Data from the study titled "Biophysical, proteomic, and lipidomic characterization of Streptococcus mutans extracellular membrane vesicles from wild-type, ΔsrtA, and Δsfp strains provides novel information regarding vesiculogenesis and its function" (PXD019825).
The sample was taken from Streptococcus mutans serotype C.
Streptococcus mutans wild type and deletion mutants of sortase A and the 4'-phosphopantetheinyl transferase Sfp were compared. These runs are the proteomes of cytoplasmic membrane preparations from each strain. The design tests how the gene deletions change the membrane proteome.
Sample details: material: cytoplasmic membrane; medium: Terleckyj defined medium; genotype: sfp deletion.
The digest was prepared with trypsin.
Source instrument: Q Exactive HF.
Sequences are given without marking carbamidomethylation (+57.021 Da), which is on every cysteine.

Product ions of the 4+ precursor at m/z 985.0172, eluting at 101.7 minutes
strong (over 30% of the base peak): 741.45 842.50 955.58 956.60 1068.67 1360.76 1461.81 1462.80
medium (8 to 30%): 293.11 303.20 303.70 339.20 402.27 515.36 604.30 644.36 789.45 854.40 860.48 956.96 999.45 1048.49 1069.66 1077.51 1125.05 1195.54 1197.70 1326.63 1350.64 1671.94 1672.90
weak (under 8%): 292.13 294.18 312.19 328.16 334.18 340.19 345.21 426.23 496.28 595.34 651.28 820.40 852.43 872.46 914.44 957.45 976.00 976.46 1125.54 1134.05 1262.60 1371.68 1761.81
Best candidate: AVVGGNAFSHESGIHQDGFLKNPLTYEIITPELVGVK
P(correct): 90%
Theoretical neutral mass: 3936.0422 Da
Mass error: -0.6 ppm
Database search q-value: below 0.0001
Source protein: 2-isopropylmalate synthase (leuA, A0AAX1K392)
Location: 285-321
Observed mass: 3936.040 Da
Ions assigned:
| m/z | ion |
|---|---|
| 293.11 | YE internal |
| 294.18 | PLT-H2O internal |
| 303.20 | y3 |
| 312.19 | PLT internal |
| 340.19 | PEL internal |
| 402.27 | y4 |
| 426.23 | NPLT internal |
| 496.28 | PELVG internal |
| 515.36 | y5 |
| 595.34 | PELVGV internal |
| 604.30 | PLTYE internal |
| 741.45 | y7 |
| 842.50 | y8 |
| 955.58 | y9 |
| 1068.67 | y10 |
| 1125.05 | b22-NH3++ |
| 1195.54 | b13-H2O |
| 1197.70 | y11 |
| 1326.63 | b14 |
| 1360.76 | y12 |
| 1461.81 | y13 |
| 1671.94 | y15 |